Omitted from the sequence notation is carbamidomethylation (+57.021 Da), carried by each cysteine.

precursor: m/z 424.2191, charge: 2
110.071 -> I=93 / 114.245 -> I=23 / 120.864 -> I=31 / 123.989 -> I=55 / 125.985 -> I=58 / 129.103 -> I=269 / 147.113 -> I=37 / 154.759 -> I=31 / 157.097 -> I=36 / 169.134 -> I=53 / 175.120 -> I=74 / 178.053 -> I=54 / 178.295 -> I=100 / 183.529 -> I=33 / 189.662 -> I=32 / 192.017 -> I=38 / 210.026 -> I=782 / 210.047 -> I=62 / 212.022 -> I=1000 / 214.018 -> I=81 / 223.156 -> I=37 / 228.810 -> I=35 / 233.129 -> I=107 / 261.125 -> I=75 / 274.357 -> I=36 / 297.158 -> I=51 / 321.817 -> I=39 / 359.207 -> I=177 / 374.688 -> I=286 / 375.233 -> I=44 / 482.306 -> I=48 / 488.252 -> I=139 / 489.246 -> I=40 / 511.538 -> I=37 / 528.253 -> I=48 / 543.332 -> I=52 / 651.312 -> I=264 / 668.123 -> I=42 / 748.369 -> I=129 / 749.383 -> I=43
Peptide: VPYEPSR (0.99)
Mods: none
Calculated monoisotopic mass: 846.4236 Da
Precursor error: +0.1 ppm
Backbone bonds with an ion: 5 of 6
Identified fragments: 175.120 -> y1 +R, 359.207 -> y3 +PS, 488.252 -> y4 +E, 651.312 -> y5 +Y, 748.369 -> y6 +P, 374.688 -> y6^2, 169.134 -> a2

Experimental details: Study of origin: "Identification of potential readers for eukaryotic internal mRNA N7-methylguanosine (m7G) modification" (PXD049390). The sample is from Homo sapiens. Experimental condition: strain: HepG2; material: cell lysate; extract: biotinylated RNA probe streptavidin pull-down; fraction: gel band 04. Protease: trypsin. Acquisition was done on Orbitrap Fusion Lumos.